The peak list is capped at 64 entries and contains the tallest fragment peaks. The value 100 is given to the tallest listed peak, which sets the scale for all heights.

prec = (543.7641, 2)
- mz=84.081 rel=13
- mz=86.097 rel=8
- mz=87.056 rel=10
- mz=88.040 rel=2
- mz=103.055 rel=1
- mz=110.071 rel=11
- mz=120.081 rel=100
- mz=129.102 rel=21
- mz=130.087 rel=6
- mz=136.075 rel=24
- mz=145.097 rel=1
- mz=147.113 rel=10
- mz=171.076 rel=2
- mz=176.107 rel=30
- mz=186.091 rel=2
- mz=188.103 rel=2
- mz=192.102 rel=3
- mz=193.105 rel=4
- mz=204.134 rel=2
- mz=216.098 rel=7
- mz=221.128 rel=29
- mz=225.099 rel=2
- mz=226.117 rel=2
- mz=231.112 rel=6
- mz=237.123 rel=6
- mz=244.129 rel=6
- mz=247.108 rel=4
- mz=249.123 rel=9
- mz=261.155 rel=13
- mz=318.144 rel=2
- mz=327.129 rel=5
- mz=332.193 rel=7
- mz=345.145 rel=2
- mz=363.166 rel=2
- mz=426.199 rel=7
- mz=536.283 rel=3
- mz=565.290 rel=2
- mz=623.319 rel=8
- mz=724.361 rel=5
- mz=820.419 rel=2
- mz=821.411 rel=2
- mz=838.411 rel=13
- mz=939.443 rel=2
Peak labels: 84.08 immonium K-NH3 | 87.06 immonium N | 120.08 immonium F | 129.10 y1-H2O | 130.09 y1-NH3 | 147.11 y1 | 188.10 internal TN-CO | 216.10 internal TN | 221.13 a2 | 231.11 b2-H2O | 244.13 y2-NH3 | 249.12 b2 | 261.16 y2 | 332.19 y3 | 363.17 b3 | 536.28 y5 | 623.32 y6 | 724.36 y7 | 838.41 y8 | 939.44 y9
Peptide call: FTNTSGFANK
Confidence: 0.99
Also possible: none in contention
Formula: C48H71N13O16
Calculated monoisotopic mass: 1085.5142 Da
Error: -0.5 ppm
Explained intensity: 68%
Bond coverage: 8 of 9
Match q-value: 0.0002
Protein: Outer membrane porin F (ompF, P02931)
Residues: 266-275
Taxon: Escherichia coli
Observed mass: 1085.514 Da
Residues whose order the peaks leave open: G6-F7

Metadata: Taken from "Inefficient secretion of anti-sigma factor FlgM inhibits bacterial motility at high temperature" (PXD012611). organism=Escherichia coli. Recorded for this sample: run type: fraction series; material: cells; pool: peptides of all growth temperatures (37°C and 42°C); extract: high pH reversed-phase peptide fraction. Digested with trypsin. Spectrometer: Q Exactive.